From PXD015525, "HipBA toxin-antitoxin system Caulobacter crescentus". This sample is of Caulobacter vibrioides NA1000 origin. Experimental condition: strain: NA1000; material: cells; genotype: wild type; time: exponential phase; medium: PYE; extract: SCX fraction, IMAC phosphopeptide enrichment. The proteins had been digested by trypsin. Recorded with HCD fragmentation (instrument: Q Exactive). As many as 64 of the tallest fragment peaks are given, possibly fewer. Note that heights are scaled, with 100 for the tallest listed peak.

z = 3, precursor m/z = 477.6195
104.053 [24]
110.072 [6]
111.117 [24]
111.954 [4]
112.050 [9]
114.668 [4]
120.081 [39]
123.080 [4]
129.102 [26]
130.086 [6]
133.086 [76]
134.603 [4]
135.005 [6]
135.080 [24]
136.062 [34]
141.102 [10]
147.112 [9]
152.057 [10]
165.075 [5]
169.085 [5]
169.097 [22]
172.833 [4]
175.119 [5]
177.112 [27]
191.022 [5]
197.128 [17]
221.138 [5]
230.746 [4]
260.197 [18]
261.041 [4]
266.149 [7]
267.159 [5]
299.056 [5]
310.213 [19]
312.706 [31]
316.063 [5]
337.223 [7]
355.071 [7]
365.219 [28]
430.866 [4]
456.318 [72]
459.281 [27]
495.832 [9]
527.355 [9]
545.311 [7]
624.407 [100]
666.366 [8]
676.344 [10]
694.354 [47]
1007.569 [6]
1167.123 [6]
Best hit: KFSISMIPAPVLK
Confidence: 99%
Next best: none close
Mods: none | Theoretical neutral mass: 1429.8367 Da | Precursor mass error: -0.0 ppm | Organism: Caulobacter vibrioides | Order not fixed by the main ion series: K1-M6, P10-V11
Fragment matches:
- 147.112: y1
- 260.197: y2
- 456.318: y4
- 527.355: y5
- 624.407: y6
- 312.706: y6^2
- 694.354: b6
- 129.102: y1-18
- 130.086: y1-17
- 545.311: b5-18
- 676.344: b6-18
- 666.366: a6
- 141.102: internal-PA-28
- 169.097: internal-PA
- 197.128: internal-PV
- 266.149: internal-PAP
- 310.213: internal-PVL
- 365.219: internal-PAPV
- 104.053: Imm-M
- 120.081: Imm-F